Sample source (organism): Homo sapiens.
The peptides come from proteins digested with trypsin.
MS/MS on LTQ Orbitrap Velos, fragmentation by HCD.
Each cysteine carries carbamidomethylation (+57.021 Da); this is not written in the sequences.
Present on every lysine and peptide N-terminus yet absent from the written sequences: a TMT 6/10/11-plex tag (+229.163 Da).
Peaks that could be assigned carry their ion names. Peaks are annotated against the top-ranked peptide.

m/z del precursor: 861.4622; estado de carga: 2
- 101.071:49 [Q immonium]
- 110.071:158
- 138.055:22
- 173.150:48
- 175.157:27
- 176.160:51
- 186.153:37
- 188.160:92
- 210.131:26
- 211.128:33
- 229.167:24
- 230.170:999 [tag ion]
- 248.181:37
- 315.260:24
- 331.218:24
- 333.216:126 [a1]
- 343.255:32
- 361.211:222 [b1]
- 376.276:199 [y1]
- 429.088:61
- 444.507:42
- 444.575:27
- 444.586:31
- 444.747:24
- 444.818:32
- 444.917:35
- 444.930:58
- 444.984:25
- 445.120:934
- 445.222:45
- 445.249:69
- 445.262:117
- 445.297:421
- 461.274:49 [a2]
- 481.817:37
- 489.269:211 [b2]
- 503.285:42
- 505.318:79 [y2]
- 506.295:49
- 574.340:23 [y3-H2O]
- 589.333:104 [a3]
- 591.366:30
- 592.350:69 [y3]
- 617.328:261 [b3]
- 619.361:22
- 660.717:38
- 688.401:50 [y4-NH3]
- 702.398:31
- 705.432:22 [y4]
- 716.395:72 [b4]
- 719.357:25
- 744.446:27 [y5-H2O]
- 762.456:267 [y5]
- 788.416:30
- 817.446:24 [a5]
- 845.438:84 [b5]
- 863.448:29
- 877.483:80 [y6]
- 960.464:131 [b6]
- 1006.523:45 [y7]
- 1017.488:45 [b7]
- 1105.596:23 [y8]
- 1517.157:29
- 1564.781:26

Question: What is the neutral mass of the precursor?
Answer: 1720.910 Da; that is (m/z − 1.00728) times 2.

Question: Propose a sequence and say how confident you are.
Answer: MQQVEN[+0.9840]GLSEK, probability 0.99

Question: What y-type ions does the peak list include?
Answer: y1, y2, y3, y4, y5, y6, y7 and y8.

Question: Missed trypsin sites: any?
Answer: Zero.

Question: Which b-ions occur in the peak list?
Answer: b1, b2, b3, b4, b5, b6 and b7.

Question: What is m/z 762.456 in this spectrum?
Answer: m/z 762.456 is labelled y5, which refers to the last 5 residues (GLSEK), charge 1+.